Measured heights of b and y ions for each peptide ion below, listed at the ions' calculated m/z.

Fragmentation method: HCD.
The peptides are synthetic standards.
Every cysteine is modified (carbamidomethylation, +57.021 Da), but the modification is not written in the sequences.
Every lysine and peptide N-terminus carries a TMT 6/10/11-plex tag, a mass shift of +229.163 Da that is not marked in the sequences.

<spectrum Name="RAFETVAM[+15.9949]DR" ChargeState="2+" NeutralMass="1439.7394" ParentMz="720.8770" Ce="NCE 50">
<moz>175.119 290.146 386.271 417.737 457.308 467.271 502.790 604.377 733.419 834.467 933.536 1004.573</moz>
<height>100 16 20 11 4 5 1 7 16 8 4 1</height>
<label>"y1" "y2" "b1" "b5²⁺" "b2" "b6²⁺" "b7²⁺" "b3" "b4" "b5" "b6" "b7"</label>
</spectrum>

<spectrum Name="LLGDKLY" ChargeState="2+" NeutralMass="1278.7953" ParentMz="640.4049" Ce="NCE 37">
<moz>182.081 343.254 456.338 469.281 493.326 513.360 549.868 628.387 652.423 767.450 824.472 937.556</moz>
<height>1 100 44 1 48 12 41 98 90 9 43 55</height>
<label>"y1" "b1" "b2" "y6²⁺" "b5²⁺" "b3" "b6²⁺" "b4" "y3" "y4" "y5" "y6"</label>
</spectrum>

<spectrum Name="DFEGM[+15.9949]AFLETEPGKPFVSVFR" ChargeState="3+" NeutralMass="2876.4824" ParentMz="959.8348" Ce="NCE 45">
<moz>175.119 322.187 345.197 421.256 492.266 508.288 604.871 607.356 621.308 633.382 678.330 681.908 746.430 754.425 796.954 825.365 851.477 896.402 1043.471 1265.757 1362.810 1491.852 1592.900 1721.942 1835.026</moz>
<height>43 10 97 8 43 17 3 10 53 2 100 30 3 6 2 25 62 22 7 7 40 3 6 3 1</height>
<label>"y1" "y2" "b1" "y3" "b2" "y4" "y8²⁺" "y5" "b3" "y9²⁺" "b4" "y10²⁺" "y11²⁺" "y6" "y12²⁺" "b5" "y7" "b6" "b7" "y9" "y10" "y11" "y12" "y13" "y14"</label>
</spectrum>

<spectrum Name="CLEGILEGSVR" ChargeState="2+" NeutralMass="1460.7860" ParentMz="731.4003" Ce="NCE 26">
<moz>175.119 390.201 418.241 503.285 632.328 660.367 689.349 802.433 830.473 915.517 959.516 1044.560 1072.600 1101.581 1188.613 1287.682</moz>
<height>50 47 100 18 59 14 31 31 59 19 32 83 39 6 14 25</height>
<label>"y1" "b1" "y4" "b2" "b3" "y6" "b4" "b5" "y8" "b6" "y9" "b7" "y10" "b8" "b9" "b10"</label>
</spectrum>

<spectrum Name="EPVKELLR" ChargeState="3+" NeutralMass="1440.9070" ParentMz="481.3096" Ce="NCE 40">
<moz>175.119 288.203 359.213 401.287 444.297 456.266 456.800 493.832 521.321 530.330 542.358 555.334 577.863 634.405 986.656 1041.635 1083.709</moz>
<height>99 11 67 23 3 13 45 3 100 8 75 11 32 17 2 2 8</height>
<label>"y1" "y2" "b1" "y3" "y5²⁺" "b2" "b4²⁺" "y6²⁺" "b5²⁺" "y4" "y7²⁺" "b3" "b6²⁺" "b7²⁺" "y6" "b5" "y7"</label>
</spectrum>